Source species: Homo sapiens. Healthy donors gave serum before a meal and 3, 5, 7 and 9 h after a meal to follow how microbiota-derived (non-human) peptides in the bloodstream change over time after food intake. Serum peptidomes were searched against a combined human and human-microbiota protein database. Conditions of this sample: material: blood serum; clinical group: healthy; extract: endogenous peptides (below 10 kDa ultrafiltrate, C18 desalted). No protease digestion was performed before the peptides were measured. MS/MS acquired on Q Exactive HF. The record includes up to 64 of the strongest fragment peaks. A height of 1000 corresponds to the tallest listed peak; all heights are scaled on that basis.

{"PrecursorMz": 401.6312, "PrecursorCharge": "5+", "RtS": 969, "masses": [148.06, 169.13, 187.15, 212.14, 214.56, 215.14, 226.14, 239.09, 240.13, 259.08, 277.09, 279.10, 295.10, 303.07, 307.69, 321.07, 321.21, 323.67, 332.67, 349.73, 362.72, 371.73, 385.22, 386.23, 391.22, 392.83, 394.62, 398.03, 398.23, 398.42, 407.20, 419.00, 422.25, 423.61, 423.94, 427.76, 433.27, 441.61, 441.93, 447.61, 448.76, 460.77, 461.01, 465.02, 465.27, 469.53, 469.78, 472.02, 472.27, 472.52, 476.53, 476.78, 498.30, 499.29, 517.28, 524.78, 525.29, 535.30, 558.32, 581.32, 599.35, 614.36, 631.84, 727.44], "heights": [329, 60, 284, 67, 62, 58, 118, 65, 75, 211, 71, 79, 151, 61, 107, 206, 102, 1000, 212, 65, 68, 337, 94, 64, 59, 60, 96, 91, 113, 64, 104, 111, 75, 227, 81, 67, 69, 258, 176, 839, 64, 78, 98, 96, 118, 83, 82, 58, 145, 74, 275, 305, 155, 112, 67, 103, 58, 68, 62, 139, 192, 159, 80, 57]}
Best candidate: TLRKDKTLLRDEKKME
Probability correct: 99%
Modified residues: none
Mass error: -0.1 ppm
Species: Homo sapiens
Order taken from the database: T1-L2, R3-D5, L9-D11
Annotation:
148.06  y1
279.10  y2
407.20  y3
535.30  y4
332.67  y5^2
524.78  y8^2
581.32  y9^2
631.84  y10^2
215.14  b2
614.36  b5
307.69  b5^2
371.73  b6^2
422.25  b7^2
447.61  b11^3
517.28  y4-18
323.67  y5-18^2
362.72  b6-18^2
187.15  a2
398.03  prec-18^5
398.23  prec-17^5
498.30  int(LLRD)